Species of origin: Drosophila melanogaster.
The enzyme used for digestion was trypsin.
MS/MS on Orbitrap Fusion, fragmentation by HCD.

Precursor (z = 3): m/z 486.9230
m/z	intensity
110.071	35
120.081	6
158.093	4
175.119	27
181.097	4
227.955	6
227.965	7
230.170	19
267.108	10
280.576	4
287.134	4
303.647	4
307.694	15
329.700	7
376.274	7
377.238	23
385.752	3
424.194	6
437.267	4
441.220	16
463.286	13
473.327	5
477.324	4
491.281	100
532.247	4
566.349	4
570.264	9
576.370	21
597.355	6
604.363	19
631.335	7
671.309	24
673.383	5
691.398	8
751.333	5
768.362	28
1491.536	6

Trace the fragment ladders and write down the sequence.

The neutral mass is 1457.747 Da for the 3+ precursor at m/z 486.9230.

Reading the y ions from the C-terminus, with water plus a proton (19.018) as the start:
y1 175.119: +156.101 = R
y3 441.220: +266.101 = possibly E + H
y4 570.264: +129.044 = E
y5 671.309: +101.045 = T
y6 768.362: +97.053 = P
The whole peptide (MH+) lies 690.39 above the last y ion, matching residues not identified by this step

b series | from N-terminus | start H+ (1.007):
b1 377.238: +376.231 = F with the terminal +229.16
b2 491.281: +114.043 = N
b3 604.363: +113.082 = L/I
b4 691.398: +87.035 = S

These steps get as far as [TMT6plex]-FNLSPTE{266.101}R, leaving the gaps open. L stands for leucine or isoleucine, which have the same mass.

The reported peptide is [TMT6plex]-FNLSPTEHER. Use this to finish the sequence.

- HE: calculated 266.102, observed 266.101
Its calculated mass is 1457.747 Da, and the precursor gives 1457.747.

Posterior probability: 99%
Fragment assignments: 110.071 (imm H), 120.081 (imm F), 158.093 (y1-17), 175.119 (y1), 230.170 (tag ion), 267.108 (internal-EH), 287.134 (y2-17), 377.238 (b1), 424.194 (y3-17), 441.220 (y3), 463.286 (a2), 491.281 (b2), 570.264 (y4), 576.370 (a3), 604.363 (b3), 671.309 (y5), 673.383 (b4-18), 691.398 (b4), 751.333 (y6-17), 768.362 (y6)